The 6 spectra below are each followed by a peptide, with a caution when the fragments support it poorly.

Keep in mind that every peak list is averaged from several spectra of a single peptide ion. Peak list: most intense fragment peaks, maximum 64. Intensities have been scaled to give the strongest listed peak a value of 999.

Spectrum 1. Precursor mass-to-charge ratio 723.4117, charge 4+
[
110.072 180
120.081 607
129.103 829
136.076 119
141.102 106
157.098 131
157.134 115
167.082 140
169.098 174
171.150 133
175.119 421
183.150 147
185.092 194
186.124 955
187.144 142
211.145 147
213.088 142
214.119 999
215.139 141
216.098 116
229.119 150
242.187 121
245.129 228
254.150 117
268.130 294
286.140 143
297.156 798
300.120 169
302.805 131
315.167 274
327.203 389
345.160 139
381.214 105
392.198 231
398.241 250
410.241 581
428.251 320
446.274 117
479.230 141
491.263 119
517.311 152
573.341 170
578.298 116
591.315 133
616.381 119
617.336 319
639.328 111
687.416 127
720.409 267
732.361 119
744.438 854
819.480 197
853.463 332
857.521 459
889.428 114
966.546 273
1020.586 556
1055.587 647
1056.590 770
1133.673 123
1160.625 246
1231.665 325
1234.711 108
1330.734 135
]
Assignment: NVIAVPDSLTSQ[+0.9840]LLAALKPLIDQGGLSR (probable)
PTMs: deamidation on Q12; Theoretical neutral mass: 2889.6175 Da
Peak identities:
[
110.072 180 (unassigned)
120.081 607 (unassigned)
129.103 829 (unassigned)
136.076 119 (unassigned)
141.102 106 (unassigned)
157.098 131 (unassigned)
157.134 115 (unassigned)
167.082 140 (unassigned)
169.098 174 (unassigned)
171.150 133 (unassigned)
175.119 421 (y1)
183.150 147 (unassigned)
185.092 194 (unassigned)
186.124 955 (a2)
187.144 142 (unassigned)
211.145 147 (unassigned)
213.088 142 (unassigned)
214.119 999 (b2)
215.139 141 (unassigned)
216.098 116 (unassigned)
229.119 150 (unassigned)
242.187 121 (unassigned)
245.129 228 (unassigned)
254.150 117 (unassigned)
268.130 294 (unassigned)
286.140 143 (unassigned)
297.156 798 (unassigned)
300.120 169 (int(PDS))
302.805 131 (unassigned)
315.167 274 (int(GGLS))
327.203 389 (b3)
345.160 139 (unassigned)
381.214 105 (b4-NH3)
392.198 231 (unassigned)
398.241 250 (b4)
410.241 581 (unassigned)
428.251 320 (unassigned)
446.274 117 (unassigned)
479.230 141 (unassigned)
491.263 119 (unassigned)
517.311 152 (unassigned)
573.341 170 (unassigned)
578.298 116 (unassigned)
591.315 133 (unassigned)
616.381 119 (unassigned)
617.336 319 (y6)
639.328 111 (unassigned)
687.416 127 (unassigned)
720.409 267 (unassigned)
732.361 119 (y7)
744.438 854 (unassigned)
819.480 197 (unassigned)
853.463 332 (unassigned)
857.521 459 (unassigned)
889.428 114 (unassigned)
966.546 273 (unassigned)
1020.586 556 (unassigned)
1055.587 647 (y10)
1056.590 770 (y10+i)
1133.673 123 (unassigned)
1160.625 246 (unassigned)
1231.665 325 (unassigned)
1234.711 108 (unassigned)
1330.734 135 (unassigned)
]

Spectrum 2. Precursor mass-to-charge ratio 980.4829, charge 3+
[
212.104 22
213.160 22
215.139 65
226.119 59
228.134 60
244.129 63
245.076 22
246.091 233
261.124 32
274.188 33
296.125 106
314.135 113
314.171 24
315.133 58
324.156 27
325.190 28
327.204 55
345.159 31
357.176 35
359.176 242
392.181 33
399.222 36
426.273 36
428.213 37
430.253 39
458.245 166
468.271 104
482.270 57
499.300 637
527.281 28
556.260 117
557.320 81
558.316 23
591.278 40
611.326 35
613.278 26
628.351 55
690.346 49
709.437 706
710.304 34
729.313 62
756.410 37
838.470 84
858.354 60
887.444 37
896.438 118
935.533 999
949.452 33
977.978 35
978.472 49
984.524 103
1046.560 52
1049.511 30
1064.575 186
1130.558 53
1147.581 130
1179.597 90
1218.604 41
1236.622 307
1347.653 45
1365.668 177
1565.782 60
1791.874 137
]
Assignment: MNIVVAQ[+0.9840]DLYPESLEGDEPEPLPQVR (confident)
PTMs: deamidation on Q7; Theoretical neutral mass: 2938.4270 Da
Peak identities:
[
212.104 22 (unassigned)
213.160 22 (int(IV))
215.139 65 (unassigned)
226.119 59 (int(PQ))
228.134 60 (int(NI))
244.129 63 (unassigned)
245.076 22 (int(Q[+0.9840]D))
246.091 233 (b2)
261.124 32 (int(YP))
274.188 33 (y2)
296.125 106 (int(PES-H2O))
314.135 113 (int(PES))
314.171 24 (unassigned)
315.133 58 (unassigned)
324.156 27 (int(PEP))
325.190 28 (int(PQV))
327.204 55 (int(NIV))
345.159 31 (unassigned)
357.176 35 (unassigned)
359.176 242 (b3)
392.181 33 (int(DLY))
399.222 36 (int(VVAQ[+0.9840]))
426.273 36 (int(NIVV))
428.213 37 (unassigned)
430.253 39 (a4)
458.245 166 (b4)
468.271 104 (y8(2+))
482.270 57 (y4-NH3)
499.300 637 (y4)
527.281 28 (unassigned)
556.260 117 (int(PESLE))
557.320 81 (b5)
558.316 23 (b5+i)
591.278 40 (unassigned)
611.326 35 (b6-NH3)
613.278 26 (int(PESLEG))
628.351 55 (b6)
690.346 49 (unassigned)
709.437 706 (y6)
710.304 34 (unassigned)
729.313 62 (unassigned)
756.410 37 (unassigned)
838.470 84 (y7)
858.354 60 (unassigned)
887.444 37 (y16-H2O(2+))
896.438 118 (y16(2+))
935.533 999 (y8)
949.452 33 (unassigned)
977.978 35 (y17(2+))
978.472 49 (y17(2+)+i)
984.524 103 (unassigned)
1046.560 52 (y9-H2O)
1049.511 30 (unassigned)
1064.575 186 (y9)
1130.558 53 (b10-H2O)
1147.581 130 (unassigned)
1179.597 90 (y10)
1218.604 41 (y11-H2O)
1236.622 307 (y11)
1347.653 45 (unassigned)
1365.668 177 (y12)
1565.782 60 (y14)
1791.874 137 (y16)
]

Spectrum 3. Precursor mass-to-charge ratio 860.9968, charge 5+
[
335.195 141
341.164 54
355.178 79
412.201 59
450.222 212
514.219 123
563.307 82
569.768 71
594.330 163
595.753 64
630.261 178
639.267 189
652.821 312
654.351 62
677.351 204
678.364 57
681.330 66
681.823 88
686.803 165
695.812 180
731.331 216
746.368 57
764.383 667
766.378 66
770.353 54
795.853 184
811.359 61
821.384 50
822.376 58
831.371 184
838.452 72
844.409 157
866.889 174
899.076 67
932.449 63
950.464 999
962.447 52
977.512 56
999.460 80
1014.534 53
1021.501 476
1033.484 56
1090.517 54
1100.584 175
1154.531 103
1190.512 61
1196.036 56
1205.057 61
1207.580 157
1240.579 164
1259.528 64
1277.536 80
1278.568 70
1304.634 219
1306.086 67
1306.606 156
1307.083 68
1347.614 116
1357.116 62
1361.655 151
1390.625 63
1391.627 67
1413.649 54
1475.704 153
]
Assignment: NKHMNADTDYSIAEAAFNKGETAMTIN[+0.9840]GPWAWSNIDTSK (likely); else NKHMNADTDYSIAEAAFN[+0.9840]KGETAMTINGPWAWSNIDTSK (unlikely)
Too few site-determining ions to place the modification firmly.
Peak identities under the best match:
[
335.195 141 (y3)
341.164 54 (int(GPW))
355.178 79 (int(PWA))
412.201 59 (int(GPWA))
450.222 212 (y4)
514.219 123 (b9(2+))
563.307 82 (y5)
569.768 71 (unassigned)
594.330 163 (unassigned)
595.753 64 (b10(2+))
630.261 178 (b11-H2O(2+))
639.267 189 (b11(2+))
652.821 312 (y11(2+))
654.351 62 (unassigned)
677.351 204 (y6)
678.364 57 (y6+i)
681.330 66 (y12(2+))
681.823 88 (y12(2+)+i)
686.803 165 (b12-H2O(2+))
695.812 180 (b12(2+))
731.331 216 (b13(2+))
746.368 57 (y7-H2O)
764.383 667 (y7)
766.378 66 (unassigned)
770.353 54 (unassigned)
795.853 184 (b14(2+))
811.359 61 (b7)
821.384 50 (unassigned)
822.376 58 (unassigned)
831.371 184 (b15(2+))
838.452 72 (unassigned)
844.409 157 (unassigned)
866.889 174 (b16(2+))
899.076 67 (unassigned)
932.449 63 (y8-H2O)
950.464 999 (y8)
962.447 52 (unassigned)
977.512 56 (unassigned)
999.460 80 (unassigned)
1014.534 53 (unassigned)
1021.501 476 (y9)
1033.484 56 (unassigned)
1090.517 54 (y20(2+))
1100.584 175 (unassigned)
1154.531 103 (b21(2+))
1190.512 61 (unassigned)
1196.036 56 (b22-H2O(2+))
1205.057 61 (b22(2+))
1207.580 157 (y10)
1240.579 164 (b23(2+))
1259.528 64 (b11-H2O)
1277.536 80 (b11)
1278.568 70 (unassigned)
1304.634 219 (y11)
1306.086 67 (b24(2+))
1306.606 156 (b24(2+)+i)
1307.083 68 (unassigned)
1347.614 116 (b25-H2O(2+))
1357.116 62 (unassigned)
1361.655 151 (y12)
1390.625 63 (b12)
1391.627 67 (b12+i)
1413.649 54 (unassigned)
1475.704 153 (unassigned)
]

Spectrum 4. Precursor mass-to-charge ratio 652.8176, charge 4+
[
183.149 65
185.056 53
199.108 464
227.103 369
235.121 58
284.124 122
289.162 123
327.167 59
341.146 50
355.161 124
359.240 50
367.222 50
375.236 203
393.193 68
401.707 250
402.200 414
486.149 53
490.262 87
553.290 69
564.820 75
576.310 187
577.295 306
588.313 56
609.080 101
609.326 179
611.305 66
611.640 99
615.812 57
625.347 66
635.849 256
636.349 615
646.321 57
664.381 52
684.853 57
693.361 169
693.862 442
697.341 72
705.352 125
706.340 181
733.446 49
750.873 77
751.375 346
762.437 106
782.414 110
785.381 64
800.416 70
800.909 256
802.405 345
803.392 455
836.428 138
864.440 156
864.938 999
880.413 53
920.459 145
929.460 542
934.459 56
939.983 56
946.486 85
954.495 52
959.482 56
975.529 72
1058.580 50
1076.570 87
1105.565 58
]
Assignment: NN[+0.9840]GSEVQSLDPHKIEGVPESN[+0.9840]ISR (likely); else N[+0.9840]NGSEVQSLDPHKIEGVPESN[+0.9840]ISR (unlikely)
Too few site-determining ions to place the modification firmly.
Peak identities under the best match:
[
183.149 65 (unassigned)
185.056 53 (unassigned)
199.108 464 (unassigned)
227.103 369 (unassigned)
235.121 58 (unassigned)
284.124 122 (unassigned)
289.162 123 (unassigned)
327.167 59 (unassigned)
341.146 50 (unassigned)
355.161 124 (unassigned)
359.240 50 (unassigned)
367.222 50 (unassigned)
375.236 203 (y3)
393.193 68 (y7-H2O(2+))
401.707 250 (unassigned)
402.200 414 (y7(2+))
486.149 53 (b5-NH3)
490.262 87 (y4)
553.290 69 (unassigned)
564.820 75 (unassigned)
576.310 187 (unassigned)
577.295 306 (y5)
588.313 56 (unassigned)
609.080 101 (unassigned)
609.326 179 (unassigned)
611.305 66 (unassigned)
611.640 99 (unassigned)
615.812 57 (unassigned)
625.347 66 (unassigned)
635.849 256 (unassigned)
636.349 615 (unassigned)
646.321 57 (unassigned)
664.381 52 (unassigned)
684.853 57 (unassigned)
693.361 169 (unassigned)
693.862 442 (unassigned)
697.341 72 (unassigned)
705.352 125 (unassigned)
706.340 181 (y6)
733.446 49 (unassigned)
750.873 77 (unassigned)
751.375 346 (unassigned)
762.437 106 (unassigned)
782.414 110 (y14(2+))
785.381 64 (y7-H2O)
800.416 70 (unassigned)
800.909 256 (unassigned)
802.405 345 (unassigned)
803.392 455 (y7)
836.428 138 (unassigned)
864.440 156 (unassigned)
864.938 999 (unassigned)
880.413 53 (unassigned)
920.459 145 (unassigned)
929.460 542 (unassigned)
934.459 56 (unassigned)
939.983 56 (y17(2+))
946.486 85 (unassigned)
954.495 52 (unassigned)
959.482 56 (y9)
975.529 72 (unassigned)
1058.580 50 (unassigned)
1076.570 87 (unassigned)
1105.565 58 (unassigned)
]

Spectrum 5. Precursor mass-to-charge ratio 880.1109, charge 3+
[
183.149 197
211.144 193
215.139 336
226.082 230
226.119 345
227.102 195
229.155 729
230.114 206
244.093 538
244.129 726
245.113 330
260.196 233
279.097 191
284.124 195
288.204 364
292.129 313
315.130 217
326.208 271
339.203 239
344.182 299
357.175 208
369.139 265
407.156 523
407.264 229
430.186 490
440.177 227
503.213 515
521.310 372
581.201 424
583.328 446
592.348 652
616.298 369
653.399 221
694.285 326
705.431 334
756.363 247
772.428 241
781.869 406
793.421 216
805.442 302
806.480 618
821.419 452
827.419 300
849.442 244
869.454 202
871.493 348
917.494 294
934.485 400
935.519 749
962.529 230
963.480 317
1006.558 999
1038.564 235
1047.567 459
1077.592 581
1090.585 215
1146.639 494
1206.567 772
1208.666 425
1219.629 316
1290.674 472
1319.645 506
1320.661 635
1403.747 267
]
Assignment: [+42.0106]-MYQDLIRNELNEAAETLANFLK (probable)
PTMs: acetylation on the N-terminus; Theoretical neutral mass: 2637.3109 Da
Peak identities:
[
183.149 197 (unassigned)
211.144 193 (unassigned)
215.139 336 (unassigned)
226.082 230 (unassigned)
226.119 345 (unassigned)
227.102 195 (unassigned)
229.155 729 (unassigned)
230.114 206 (unassigned)
244.093 538 (unassigned)
244.129 726 (unassigned)
245.113 330 (unassigned)
260.196 233 (y2)
279.097 191 (unassigned)
284.124 195 (unassigned)
288.204 364 (unassigned)
292.129 313 (unassigned)
315.130 217 (int(NEA))
326.208 271 (unassigned)
339.203 239 (unassigned)
344.182 299 (int(ETL))
357.175 208 (int(QDL))
369.139 265 (unassigned)
407.156 523 (int(YQD))
407.264 229 (y3)
430.186 490 (unassigned)
440.177 227 (unassigned)
503.213 515 (unassigned)
521.310 372 (y4)
581.201 424 (unassigned)
583.328 446 (unassigned)
592.348 652 (y5)
616.298 369 (unassigned)
653.399 221 (unassigned)
694.285 326 (unassigned)
705.431 334 (y6)
756.363 247 (unassigned)
772.428 241 (unassigned)
781.869 406 (unassigned)
793.421 216 (unassigned)
805.442 302 (unassigned)
806.480 618 (y7)
821.419 452 (unassigned)
827.419 300 (unassigned)
849.442 244 (unassigned)
869.454 202 (unassigned)
871.493 348 (unassigned)
917.494 294 (y8-H2O)
934.485 400 (unassigned)
935.519 749 (y8)
962.529 230 (unassigned)
963.480 317 (unassigned)
1006.558 999 (y9)
1038.564 235 (unassigned)
1047.567 459 (unassigned)
1077.592 581 (y10)
1090.585 215 (unassigned)
1146.639 494 (unassigned)
1206.567 772 (unassigned)
1208.666 425 (unassigned)
1219.629 316 (unassigned)
1290.674 472 (unassigned)
1319.645 506 (unassigned)
1320.661 635 (y12)
1403.747 267 (unassigned)
]

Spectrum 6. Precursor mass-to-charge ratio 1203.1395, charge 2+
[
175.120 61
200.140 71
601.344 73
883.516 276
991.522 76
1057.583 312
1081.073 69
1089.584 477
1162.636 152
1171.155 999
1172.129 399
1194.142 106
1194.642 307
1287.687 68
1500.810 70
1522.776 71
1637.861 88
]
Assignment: NIPVGSTVHNVEM[+15.9949]KPGKGGQLAR (probable)
PTMs: oxidation on M13; Theoretical neutral mass: 2404.2645 Da
Peak identities:
[
175.120 61 (y1)
200.140 71 (a2)
601.344 73 (y6)
883.516 276 (y9)
991.522 76 (y19(2+))
1057.583 312 (y21-CH4SO(2+))
1081.073 69 (y21-NH3(2+))
1089.584 477 (y21(2+))
1162.636 152 (unassigned)
1171.155 999 (parent-CH4SO(2+))
1172.129 399 (unassigned)
1194.142 106 (parent-H2O(2+))
1194.642 307 (parent-NH3(2+))
1287.687 68 (y12)
1500.810 70 (y14)
1522.776 71 (b14)
1637.861 88 (y15)
]

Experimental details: Taxonomy: Escherichia coli. Ions fragmented via HCD.